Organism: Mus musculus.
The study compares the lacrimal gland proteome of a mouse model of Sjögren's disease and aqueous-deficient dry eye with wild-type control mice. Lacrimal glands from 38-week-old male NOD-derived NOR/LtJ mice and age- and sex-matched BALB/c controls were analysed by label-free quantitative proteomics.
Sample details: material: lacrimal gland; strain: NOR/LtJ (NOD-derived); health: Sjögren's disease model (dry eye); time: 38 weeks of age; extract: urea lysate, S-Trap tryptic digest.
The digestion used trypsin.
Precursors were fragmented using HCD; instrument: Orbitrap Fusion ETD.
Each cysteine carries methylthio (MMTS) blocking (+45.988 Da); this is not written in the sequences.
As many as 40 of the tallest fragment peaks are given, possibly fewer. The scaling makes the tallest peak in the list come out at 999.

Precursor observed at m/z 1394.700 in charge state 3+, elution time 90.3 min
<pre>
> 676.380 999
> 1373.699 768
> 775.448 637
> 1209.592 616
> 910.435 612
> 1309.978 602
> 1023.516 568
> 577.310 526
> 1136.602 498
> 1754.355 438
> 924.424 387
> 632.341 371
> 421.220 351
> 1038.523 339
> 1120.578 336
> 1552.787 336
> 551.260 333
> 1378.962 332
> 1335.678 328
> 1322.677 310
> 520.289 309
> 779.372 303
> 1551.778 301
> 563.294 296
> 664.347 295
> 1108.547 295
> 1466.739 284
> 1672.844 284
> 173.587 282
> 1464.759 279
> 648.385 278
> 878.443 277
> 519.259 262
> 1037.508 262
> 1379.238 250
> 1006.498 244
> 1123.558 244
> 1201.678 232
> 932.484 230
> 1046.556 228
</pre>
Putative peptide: AALPSHVVTM(+15.99)LDNFPTNLHPMSQLSAAITALNSESNFAR (0.90)
PTMs: oxidation on M10 | Elemental formula: C182H289N51O58S2 | Calculated monoisotopic mass: 4181.0674 Da | Matched intensity: 48% | Bond coverage: 12 of 38 | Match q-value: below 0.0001 | Taxon: Mus musculus | Neutral mass: 4181.078 Da | Order not fixed by the main ion series: A1-H6, T9-L11, D12-F14, P15-L24, N32-R39
Assignments: y8 at 924.42 | y9 at 1037.51 | y9++ at 519.26 | y10 at 1108.55 | y11 at 1209.59 | y12 at 1322.68 | y14 at 1464.76 | y15 at 1551.78 | y25++ at 1335.68 | b6 at 577.31 | b7 at 676.38 | b8 at 775.45 | b11 at 1136.60 | a7 at 648.39 | internal-PSHV at 421.22 | internal-PSHVV at 520.29 | internal-PTNLH at 563.29 | y15 M+1 at 1552.79